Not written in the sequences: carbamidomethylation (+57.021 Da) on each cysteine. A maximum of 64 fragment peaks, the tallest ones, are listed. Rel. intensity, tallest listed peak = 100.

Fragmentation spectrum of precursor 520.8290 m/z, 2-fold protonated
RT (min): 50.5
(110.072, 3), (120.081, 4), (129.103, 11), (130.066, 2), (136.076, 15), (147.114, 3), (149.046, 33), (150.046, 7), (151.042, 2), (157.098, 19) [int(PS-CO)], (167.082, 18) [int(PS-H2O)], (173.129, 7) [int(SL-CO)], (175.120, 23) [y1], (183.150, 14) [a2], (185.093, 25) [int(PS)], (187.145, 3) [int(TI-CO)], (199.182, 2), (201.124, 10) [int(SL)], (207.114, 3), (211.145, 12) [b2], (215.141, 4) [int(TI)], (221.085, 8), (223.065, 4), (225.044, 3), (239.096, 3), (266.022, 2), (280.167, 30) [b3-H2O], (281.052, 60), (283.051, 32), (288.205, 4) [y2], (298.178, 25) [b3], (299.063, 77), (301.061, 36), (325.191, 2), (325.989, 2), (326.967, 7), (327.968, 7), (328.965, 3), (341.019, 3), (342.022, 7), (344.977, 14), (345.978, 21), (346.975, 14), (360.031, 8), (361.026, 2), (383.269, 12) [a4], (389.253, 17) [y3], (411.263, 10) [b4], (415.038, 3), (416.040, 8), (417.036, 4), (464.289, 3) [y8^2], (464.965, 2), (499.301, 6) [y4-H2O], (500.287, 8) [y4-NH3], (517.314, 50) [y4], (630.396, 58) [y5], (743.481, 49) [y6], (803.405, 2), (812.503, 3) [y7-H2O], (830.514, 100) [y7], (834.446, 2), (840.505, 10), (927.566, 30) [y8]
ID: IPSLIQTIR (0.99)
Modifications: none; Chemical formula: C47H85N13O13; Calculated monoisotopic mass: 1039.6390 Da; Mass error: +4.3 ppm; From protein: Protein O-linked-mannose beta-1,4-N-acetylglucosaminyltransferase 2 (POMGNT2, Q8NAT1); Protein positions: 454-462; Observed mass: 1039.643 Da

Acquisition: Source organism: Homo sapiens. Fragmentation | HCD.